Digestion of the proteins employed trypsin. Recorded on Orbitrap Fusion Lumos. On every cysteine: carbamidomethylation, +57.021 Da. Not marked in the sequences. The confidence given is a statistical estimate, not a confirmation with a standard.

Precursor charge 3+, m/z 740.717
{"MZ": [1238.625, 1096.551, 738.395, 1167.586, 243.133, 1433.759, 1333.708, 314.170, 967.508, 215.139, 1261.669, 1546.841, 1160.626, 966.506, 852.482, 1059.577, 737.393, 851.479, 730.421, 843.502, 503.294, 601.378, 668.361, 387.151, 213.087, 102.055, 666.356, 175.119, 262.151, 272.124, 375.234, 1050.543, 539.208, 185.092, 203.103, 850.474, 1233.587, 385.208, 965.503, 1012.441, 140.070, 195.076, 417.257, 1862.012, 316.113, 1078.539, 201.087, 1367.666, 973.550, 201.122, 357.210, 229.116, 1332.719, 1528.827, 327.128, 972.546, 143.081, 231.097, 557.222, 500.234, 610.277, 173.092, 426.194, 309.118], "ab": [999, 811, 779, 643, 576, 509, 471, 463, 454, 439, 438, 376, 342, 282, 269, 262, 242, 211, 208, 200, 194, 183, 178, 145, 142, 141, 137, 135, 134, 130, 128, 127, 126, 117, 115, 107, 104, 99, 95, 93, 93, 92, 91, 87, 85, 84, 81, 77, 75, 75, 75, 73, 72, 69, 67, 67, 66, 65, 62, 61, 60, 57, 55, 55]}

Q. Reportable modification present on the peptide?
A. Modifications to report: none.

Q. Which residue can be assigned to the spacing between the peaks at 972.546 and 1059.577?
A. Observed 87.031, residue mass 87.032, matched to serine (S).

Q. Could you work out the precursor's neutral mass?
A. That works out to 2219.129 Da: (m/z − 1.00728) × 3.

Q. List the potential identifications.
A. ETEGGTVLTATTSELEAINKR
Reliability: 99%

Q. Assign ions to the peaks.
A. a1 102.055; y1 175.119; a2 203.103; b2-18 213.087; b2 231.097; int LEA 314.170; y3 417.257; b6-18 557.222; y5 601.378; y6 730.421; y7 843.502; y8 972.546; y8 13C 973.550; y9 1059.577; y10 1160.626; y11 1261.669; y12 1332.719; y13 1433.759; y14-18 1528.827; y14 1546.841

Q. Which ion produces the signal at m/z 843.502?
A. The m/z 843.502 peak is y7, meaning the last 7 residues (LEAINKR), charge 1+.

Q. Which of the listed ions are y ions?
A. y1, y3, y5, y6, y7, y8, y9, y10, y11, y12, y13 and y14.

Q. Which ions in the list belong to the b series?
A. b2.

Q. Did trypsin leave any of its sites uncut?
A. After K20; 1 in total.